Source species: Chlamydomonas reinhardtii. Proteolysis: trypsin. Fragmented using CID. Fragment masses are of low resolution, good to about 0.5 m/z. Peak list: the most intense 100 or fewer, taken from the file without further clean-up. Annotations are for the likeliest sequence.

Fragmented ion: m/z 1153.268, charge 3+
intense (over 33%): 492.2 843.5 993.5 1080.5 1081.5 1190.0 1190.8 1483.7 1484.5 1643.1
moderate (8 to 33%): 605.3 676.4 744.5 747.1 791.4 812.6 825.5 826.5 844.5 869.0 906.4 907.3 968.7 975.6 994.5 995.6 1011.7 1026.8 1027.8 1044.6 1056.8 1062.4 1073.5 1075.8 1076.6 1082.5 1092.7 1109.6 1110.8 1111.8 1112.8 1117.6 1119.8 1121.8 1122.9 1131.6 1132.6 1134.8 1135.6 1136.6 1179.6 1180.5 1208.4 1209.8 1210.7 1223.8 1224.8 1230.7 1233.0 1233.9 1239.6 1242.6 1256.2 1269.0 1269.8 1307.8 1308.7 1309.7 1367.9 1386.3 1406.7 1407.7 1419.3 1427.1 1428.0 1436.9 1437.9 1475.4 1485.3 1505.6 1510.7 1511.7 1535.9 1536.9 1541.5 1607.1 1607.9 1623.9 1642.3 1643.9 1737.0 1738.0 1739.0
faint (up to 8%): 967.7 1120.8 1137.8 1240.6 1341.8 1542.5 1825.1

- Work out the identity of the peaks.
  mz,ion
492.2,y4
605.3,y5 +I
676.4,y6 +A
791.4,y7 +D
906.4,y8 +D
993.5,y9 +S
1080.5,y10 +S
1179.6,y11 +V
1307.8,y12 +Q
1406.7,y13 +V
1505.6,y14 +V
744.5,b8
843.5,b9 +V
1011.7,b11 +PA
1110.8,b12 +V
1223.8,b13 +L
1623.9,b17
812.6,b17(2+)
1737.0,b18 +I
869.0,b18(2+)
1026.8,b21(2+) +SEV
1190.0,b24(2+) +VQV
1483.7,b30(2+)
1541.5,b31(2+) +D
1607.1,b32(2+) +M
825.5,b9-H2O
1092.7,b12-H2O
844.5,b9 13C
907.3,y8 13C
994.5,y9 13C
1081.5,y10 13C
1111.8,b12 13C
1180.5,y11 13C
1224.8,b13 13C
1308.7,y12 13C
1407.7,y13 13C
1738.0,b18 13C

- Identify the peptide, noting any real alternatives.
  1) IQGIGAGFVPAVLDTALISEVVQVSSDDAIDMAR (99%)

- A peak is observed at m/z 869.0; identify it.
  That peak, m/z 869.0, is b18(2+): the first 18 residues (IQGIGAGFVPAVLDTALI), charge 2+.

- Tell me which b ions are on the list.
  b8, b9, b11, b12, b13, b17, b18, b21, b24, b30, b31 and b32.

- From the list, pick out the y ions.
  y4, y5, y6, y7, y8, y9, y10, y11, y12, y13 and y14.

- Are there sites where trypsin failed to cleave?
  Zero.